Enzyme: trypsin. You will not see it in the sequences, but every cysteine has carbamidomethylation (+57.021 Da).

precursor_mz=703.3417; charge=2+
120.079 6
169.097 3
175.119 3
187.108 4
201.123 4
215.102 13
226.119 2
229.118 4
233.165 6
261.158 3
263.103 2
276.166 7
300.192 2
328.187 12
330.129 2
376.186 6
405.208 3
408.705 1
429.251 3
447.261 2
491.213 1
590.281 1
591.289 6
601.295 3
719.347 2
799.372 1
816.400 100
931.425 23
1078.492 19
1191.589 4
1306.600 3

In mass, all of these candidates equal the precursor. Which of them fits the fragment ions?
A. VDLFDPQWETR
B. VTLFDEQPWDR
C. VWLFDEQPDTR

VDLFDPQWETR, option A.

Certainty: near certain
Annotated peaks:
y6	816.400
y7	931.425
y8	1078.492
b2	215.102
b3	328.187
y2	276.166
internal DLF	376.186
internal LF-28	233.165
y4	591.289
F immonium	120.079
a2	187.108
internal DL	229.118
internal DL-28	201.123
y10	1306.600
internal LF	261.158
y3	405.208
y1	175.119
a3	300.192
y5	719.347
internal PQ	226.119
internal FD	263.103
internal DLFD	491.213
y6-17	799.372
y6^2	408.705
b5	590.281